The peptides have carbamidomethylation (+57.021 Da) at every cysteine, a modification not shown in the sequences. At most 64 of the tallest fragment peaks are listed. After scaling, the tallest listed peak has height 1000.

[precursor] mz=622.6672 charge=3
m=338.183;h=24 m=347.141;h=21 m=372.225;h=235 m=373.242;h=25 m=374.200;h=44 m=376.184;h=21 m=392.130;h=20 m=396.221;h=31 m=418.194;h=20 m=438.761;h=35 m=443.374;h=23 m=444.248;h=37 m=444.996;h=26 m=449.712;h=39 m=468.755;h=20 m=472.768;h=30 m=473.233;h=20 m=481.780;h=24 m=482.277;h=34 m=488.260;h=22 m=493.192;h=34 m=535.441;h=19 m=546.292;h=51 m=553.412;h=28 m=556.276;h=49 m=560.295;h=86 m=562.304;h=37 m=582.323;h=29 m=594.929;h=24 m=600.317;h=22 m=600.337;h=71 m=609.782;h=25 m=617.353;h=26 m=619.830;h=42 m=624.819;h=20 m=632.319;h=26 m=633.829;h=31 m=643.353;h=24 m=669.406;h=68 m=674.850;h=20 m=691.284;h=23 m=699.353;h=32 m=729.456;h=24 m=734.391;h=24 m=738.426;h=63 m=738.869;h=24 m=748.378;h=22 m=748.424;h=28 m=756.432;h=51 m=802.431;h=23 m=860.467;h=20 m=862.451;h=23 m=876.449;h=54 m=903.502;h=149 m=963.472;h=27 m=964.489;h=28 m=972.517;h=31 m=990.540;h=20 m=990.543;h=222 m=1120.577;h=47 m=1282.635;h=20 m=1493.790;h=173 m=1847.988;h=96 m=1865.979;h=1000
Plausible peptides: {"SKRPSISFSEFEVPQK": "99%"}
Precursor mass error: +6.1 ppm
Explained intensity: 54%
Backbone bonds with an ion: 8 of 15
From protein: Probable cytosol aminopeptidase (pepA, Q57E51)
Location: 2-17
Neutral mass: 1864.980 Da
Peaks accounted for: 372.225 -> y3 | 376.184 -> internal-FEV | 493.192 -> internal-SEFE | 560.295 -> b10^2 | 582.323 -> y5-H2O | 600.337 -> y5 | 624.819 -> b11-H2O^2 | 633.829 -> b11^2 | 669.406 -> b6 | 699.353 -> y12^2 | 738.426 -> b7-H2O | 756.432 -> b7 | 876.449 -> y7 | 903.502 -> b8 | 963.472 -> y8 | 990.540 -> b9 | 1865.979 -> precursor

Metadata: The specimen is from Brucella abortus. The sample: material: cell lysate; extract: Strep-tag affinity pull-down of MpcA (MagStrep XT beads). Proteins were digested with trypsin. Acquired on timsTOF Pro.